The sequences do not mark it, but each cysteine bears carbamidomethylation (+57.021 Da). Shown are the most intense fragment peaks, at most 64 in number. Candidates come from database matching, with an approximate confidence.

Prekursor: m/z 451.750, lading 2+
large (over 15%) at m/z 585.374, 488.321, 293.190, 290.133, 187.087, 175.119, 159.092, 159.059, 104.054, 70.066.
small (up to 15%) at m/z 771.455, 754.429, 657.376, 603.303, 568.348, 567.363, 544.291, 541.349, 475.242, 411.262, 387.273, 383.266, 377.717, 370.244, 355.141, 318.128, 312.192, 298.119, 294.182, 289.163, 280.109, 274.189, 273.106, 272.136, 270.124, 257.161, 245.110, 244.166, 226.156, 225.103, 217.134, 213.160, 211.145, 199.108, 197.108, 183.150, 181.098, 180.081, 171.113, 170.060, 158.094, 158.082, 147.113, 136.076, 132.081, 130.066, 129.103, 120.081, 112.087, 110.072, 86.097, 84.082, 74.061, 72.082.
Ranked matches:
1) MWPTLVR (confidence 99%)
PTMs: none; Bond coverage: 6 of 6; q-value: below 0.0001
Marked peaks:
175.12 → y1
274.19 → y2
387.27 → y3
488.32 → y4
585.37 → y5
293.19 → y5(2+)
771.46 → y6
318.13 → b2
158.09 → y1-17
257.16 → y2-17
370.24 → y3-17
567.36 → y5-18
568.35 → y5-17
754.43 → y6-17
377.72 → y6-17(2+)
290.13 → a2
171.11 → int PT-28
181.10 → int PT-18
199.11 → int PT
213.16 → int LV
294.18 → int PTL-18
312.19 → int PTL
411.26 → int PTLV
70.07 → P immonium
72.08 → V immonium
74.06 → T immonium
86.10 → L/I immonium
104.05 → M immonium
112.09 → R-17 immonium
159.09 → W immonium

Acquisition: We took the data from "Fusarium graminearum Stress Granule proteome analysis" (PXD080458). The sample material stems from Fusarium graminearum. Sample conditions: extract: stress granule-enriched fraction. The proteins underwent trypsin digestion. Instrument = Q Exactive.